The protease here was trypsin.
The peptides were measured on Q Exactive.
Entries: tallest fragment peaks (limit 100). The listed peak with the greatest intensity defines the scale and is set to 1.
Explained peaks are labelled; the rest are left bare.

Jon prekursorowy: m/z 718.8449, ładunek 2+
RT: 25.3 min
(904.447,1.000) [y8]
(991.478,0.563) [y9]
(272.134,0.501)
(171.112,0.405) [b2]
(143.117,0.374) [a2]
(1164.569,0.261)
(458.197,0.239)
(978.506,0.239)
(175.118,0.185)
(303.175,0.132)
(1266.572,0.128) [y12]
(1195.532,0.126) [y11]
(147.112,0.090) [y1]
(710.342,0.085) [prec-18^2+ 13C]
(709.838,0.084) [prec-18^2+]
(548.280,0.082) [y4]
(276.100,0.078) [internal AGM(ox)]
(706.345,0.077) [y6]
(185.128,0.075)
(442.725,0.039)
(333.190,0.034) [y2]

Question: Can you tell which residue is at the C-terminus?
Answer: The residue is lysine (K).

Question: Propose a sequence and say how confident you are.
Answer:
1) AVAGM(ox)SPTSATNWK - confident, 99%

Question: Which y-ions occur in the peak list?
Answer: y1, y2, y4, y6, y8, y9, y11 and y12.

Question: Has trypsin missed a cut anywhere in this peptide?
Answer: Missed sites: 0.

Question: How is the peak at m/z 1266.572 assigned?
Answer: mz=1266.572; ion=y12; description=the last 12 residues (AGMSPTSATNWK), charge 1+

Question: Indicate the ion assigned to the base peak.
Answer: mz=904.447; ion=y8; description=the last 8 residues (PTSATNWK), charge 1+